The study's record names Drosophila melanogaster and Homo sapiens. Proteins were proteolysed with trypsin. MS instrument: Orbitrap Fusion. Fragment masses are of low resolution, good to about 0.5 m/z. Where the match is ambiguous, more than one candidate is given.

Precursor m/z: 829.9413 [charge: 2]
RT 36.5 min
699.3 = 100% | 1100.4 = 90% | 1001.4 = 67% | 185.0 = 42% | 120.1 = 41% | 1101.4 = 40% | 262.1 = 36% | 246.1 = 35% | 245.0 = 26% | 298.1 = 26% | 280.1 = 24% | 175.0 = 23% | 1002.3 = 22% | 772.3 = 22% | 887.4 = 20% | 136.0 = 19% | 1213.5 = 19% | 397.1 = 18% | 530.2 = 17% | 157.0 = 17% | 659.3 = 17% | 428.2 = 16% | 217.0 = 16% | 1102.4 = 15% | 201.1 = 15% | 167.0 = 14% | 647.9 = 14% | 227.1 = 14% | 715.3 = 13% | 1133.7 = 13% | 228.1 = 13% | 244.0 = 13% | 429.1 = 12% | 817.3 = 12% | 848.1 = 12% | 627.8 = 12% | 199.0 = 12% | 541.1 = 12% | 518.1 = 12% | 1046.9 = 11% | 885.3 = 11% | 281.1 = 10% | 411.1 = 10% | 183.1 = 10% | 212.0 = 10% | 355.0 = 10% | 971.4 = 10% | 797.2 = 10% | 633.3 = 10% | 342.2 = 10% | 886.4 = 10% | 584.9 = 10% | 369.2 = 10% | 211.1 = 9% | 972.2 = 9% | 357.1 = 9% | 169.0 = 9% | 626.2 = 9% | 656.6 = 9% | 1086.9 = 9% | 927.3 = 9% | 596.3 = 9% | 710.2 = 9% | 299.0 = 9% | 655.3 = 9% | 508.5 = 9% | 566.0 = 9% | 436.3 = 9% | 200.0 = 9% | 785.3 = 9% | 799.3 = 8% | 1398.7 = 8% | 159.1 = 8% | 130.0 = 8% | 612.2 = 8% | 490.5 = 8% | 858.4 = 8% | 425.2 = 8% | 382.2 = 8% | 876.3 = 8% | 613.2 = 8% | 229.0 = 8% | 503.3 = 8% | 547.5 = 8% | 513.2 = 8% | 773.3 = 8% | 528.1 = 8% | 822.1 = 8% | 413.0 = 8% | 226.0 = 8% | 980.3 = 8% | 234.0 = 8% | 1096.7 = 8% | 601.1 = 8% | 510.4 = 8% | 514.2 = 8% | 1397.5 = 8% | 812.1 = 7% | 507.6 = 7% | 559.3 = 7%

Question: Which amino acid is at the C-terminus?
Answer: R, that is, arginine.

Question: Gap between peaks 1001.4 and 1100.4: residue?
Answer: Taking the difference yields 99.0, in agreement with valine (V), residue mass 99.1.

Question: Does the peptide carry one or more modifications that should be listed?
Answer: The answer is no.

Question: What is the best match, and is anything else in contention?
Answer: FNPSIVNDLEEILR
Certainty: 99%

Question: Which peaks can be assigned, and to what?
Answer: y(1)-H2O at 157.0; y(1) at 175.0; a(2) at 234.0; b(2)-H2O at 244.0; b(2)-NH3 at 245.0; b(2) at 262.1; b(3)-NH3 at 342.2; b(4)-H2O at 428.2; y(4)-NH3 at 513.2; y(4) at 530.2; b(5)-H2O at 541.1; b(5) at 559.3; y(5) at 659.3; y(12)++ at 699.3; y(6) or b(7) at 772.3; y(7) or b(8) at 887.4; y(8) at 1001.4; y(8) M+1 at 1002.3; y(9) at 1100.4; y(9) M+1 at 1101.4; y(10) at 1213.5; y(12) at 1397.5

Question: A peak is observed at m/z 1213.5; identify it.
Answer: At m/z 1213.5 the ion is y(10), which denotes the last 10 residues (IVNDLEEILR), charge 1+.